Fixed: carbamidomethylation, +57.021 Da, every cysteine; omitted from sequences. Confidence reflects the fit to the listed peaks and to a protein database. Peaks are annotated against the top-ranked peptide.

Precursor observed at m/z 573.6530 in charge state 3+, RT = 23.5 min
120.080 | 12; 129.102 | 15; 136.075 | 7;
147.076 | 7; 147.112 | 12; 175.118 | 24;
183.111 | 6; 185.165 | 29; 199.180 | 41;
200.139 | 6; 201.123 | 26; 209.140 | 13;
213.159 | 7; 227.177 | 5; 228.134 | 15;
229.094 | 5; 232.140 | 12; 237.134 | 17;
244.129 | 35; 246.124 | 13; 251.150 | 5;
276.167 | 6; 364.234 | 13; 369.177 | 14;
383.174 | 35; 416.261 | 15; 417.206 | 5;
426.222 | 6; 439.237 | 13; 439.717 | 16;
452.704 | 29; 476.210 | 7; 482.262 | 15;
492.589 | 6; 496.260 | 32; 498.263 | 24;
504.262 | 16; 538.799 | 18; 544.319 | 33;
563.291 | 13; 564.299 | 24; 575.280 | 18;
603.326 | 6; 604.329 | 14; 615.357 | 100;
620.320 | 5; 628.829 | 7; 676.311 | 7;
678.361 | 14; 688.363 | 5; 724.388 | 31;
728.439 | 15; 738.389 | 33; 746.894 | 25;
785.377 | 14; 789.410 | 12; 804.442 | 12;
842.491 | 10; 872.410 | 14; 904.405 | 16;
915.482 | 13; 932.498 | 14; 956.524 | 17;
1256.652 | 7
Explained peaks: y1 = 175.12; y3 = 416.26; y4 = 544.32; y5 = 615.36; y6 = 728.44; y7 = 842.49; y8 = 956.52; y10 = 1256.65; y10^2+ = 628.83; y11^2+ = 678.36; y12^2+ = 746.89; y12^3+ = 498.26; b2 = 227.18; b3 = 364.23; b7^2+ = 439.24; b8^2+ = 496.26; y10-NH3^2+ = 620.32; a2 = 199.18; immonium Y = 136.08
Sequences that fit:
- ILHVYHNNIAQLQR: near certain, 99%
Modifications: none; Chemical formula: C77H123N25O20; Precursor error: -0.3 ppm; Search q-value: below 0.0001; Taxon: Nezara viridula; Stretches of unproven order: Y5-H6, L12-Q13

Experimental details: The biological source of the sample is Nezara viridula. Experimental condition: material: salivary glands; sex and stage: mature female; extract: soluble protein extract, trypsin digest. The digestion used trypsin. The spectra were recorded on Q Exactive Plus.